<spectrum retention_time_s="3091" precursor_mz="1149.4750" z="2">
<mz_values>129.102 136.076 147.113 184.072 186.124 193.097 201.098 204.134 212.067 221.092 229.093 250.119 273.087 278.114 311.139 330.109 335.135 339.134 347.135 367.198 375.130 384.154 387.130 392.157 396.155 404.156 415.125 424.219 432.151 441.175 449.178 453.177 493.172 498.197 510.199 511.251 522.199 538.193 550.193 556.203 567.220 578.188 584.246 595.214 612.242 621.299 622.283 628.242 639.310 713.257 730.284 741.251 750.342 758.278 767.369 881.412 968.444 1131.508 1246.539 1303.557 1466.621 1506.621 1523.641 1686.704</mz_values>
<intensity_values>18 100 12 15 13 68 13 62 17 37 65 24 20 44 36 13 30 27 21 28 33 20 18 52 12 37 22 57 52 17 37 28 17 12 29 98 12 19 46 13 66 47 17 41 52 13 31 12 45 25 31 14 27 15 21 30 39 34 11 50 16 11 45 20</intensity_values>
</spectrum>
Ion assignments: 147.11 -> y1, 204.13 -> y2, 367.20 -> y3, 424.22 -> y4, 511.25 -> y5, 639.31 -> y6, 767.37 -> y7, 881.41 -> y8, 968.44 -> y9, 1131.51 -> y10, 1246.54 -> y11, 1303.56 -> y12, 1466.62 -> y13, 1523.64 -> y14, 1686.70 -> y15, 221.09 -> b2, 335.14 -> b3, 449.18 -> b4, 612.24 -> b5, 129.10 -> y1-H2O, 186.12 -> y2-H2O, 621.30 -> y6-H2O, 622.28 -> y6-NH3, 750.34 -> y7-NH3, 1506.62 -> y14-NH3, 432.15 -> b4-NH3, 595.21 -> b5-NH3, 758.28 -> b6-NH3, 193.10 -> a2, 584.25 -> a5, 201.10 -> internal NN-CO, 229.09 -> internal NN, 250.12 -> internal YN-CO, 278.11 -> internal YN, 384.15 -> internal YYG, 392.16 -> internal YNN, 441.18 -> internal NYY, 498.20 -> internal NYYG, 136.08 -> imm Y
First choice: GYNNYYGYGDYSNQQSGYGK
Posterior probability: 99%
Mods: none
Calculated mass: 2296.9298 Da
Mass error: +2.5 ppm
Backbone bonds with an ion: 18 of 19
Species: Homo sapiens
Measured neutral mass: 2296.935 Da
Order not fixed by the main ion series: G1-Y2

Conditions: The sample derives from Homo sapiens. Sample conditions: clinical group: histologically normal; time: fetal; material: liver; extract: basic reversed-phase peptide fractionation; method: basic reversed-phase fractionation, LTQ Orbitrap Elite; fraction: 33. Fragmentation method: HCD.